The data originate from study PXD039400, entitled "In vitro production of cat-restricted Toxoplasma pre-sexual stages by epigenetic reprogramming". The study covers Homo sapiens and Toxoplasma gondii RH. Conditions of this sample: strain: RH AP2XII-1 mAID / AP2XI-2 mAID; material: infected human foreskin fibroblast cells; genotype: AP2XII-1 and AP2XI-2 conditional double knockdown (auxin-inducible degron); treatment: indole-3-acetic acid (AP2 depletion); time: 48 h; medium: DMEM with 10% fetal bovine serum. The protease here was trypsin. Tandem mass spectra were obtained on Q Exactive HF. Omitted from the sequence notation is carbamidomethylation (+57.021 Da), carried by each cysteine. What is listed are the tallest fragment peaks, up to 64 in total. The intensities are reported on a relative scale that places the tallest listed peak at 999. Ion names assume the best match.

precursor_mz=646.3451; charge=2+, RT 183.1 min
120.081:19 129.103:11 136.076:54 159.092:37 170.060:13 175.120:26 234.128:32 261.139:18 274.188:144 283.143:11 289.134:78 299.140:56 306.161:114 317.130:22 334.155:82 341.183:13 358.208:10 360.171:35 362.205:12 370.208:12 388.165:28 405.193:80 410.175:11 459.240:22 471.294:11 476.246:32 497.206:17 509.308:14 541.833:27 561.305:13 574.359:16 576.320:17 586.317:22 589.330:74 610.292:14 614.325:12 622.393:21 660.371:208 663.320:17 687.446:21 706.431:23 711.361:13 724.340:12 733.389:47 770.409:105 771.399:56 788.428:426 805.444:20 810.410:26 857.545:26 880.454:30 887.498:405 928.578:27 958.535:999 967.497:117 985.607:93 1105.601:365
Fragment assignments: 958.535 y9, 788.428 y7, 887.498 y8, 1105.601 y10, 660.371 y6, 274.188 y2, 306.161 a2, 770.409 y7-H2O, 334.155 b2, 405.193 b3, 589.330 y5, 771.399 y7-NH3, 159.092 immonium W, 476.246 y4, 175.120 y1, 120.081 immonium F, 370.208 AVQA internal
Best match: WFAVQALSDVR
Confidence in the match: confident, 99%
Modified residues: none
Precursor mass error: +2.8 ppm
Matched intensity: 75%
Bonds covered: 9 of 10
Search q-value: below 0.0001
Neutral mass: 1290.676 Da
Stretches of unproven order: S8-D9
Looks chimeric with: YYSFFDLNPK, charge 2, m/z 647.31; its peaks: 358.208 y3, 471.294 y4, 586.317 y5, 733.389 y6, 880.454 y7, 967.497 y8